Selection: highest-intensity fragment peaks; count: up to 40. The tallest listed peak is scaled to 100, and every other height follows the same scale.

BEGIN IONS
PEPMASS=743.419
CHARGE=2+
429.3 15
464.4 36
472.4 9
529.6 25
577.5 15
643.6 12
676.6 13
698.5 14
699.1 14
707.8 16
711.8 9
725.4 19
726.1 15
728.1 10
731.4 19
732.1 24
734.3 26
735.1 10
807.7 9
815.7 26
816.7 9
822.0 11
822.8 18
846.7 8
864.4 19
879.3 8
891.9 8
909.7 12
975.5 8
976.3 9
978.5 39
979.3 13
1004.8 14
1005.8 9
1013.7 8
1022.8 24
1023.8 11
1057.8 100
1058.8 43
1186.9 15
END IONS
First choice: VTVEPNGLVLPGYK
Confidence: high
Modified residues: none | Chemical formula: C69H112N16O20 | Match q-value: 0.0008
Interpreted peaks: 1057.8 y10, 1058.8 y10 13C, 464.4 y4, 529.6 y10++, 1022.8 b10, 577.5 y5, 1186.9 y11, 429.3 b4, 1004.8 b10-H2O, 676.6 y6, 909.7 b9, 643.6 y12++, 1023.8 b10 13C, 846.7 y8

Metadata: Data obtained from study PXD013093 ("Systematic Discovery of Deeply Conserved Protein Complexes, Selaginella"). Source organism: Selaginella moellendorffii. Recorded for this sample: run type: fraction series; material: green tissue; extract: native protein extract, size exclusion chromatography; fraction: SEC fraction 23. enzyme=trypsin. The mass spectrometer was Orbitrap Fusion Lumos. Fragments were measured at unit resolution, so match them within 0.5 m/z.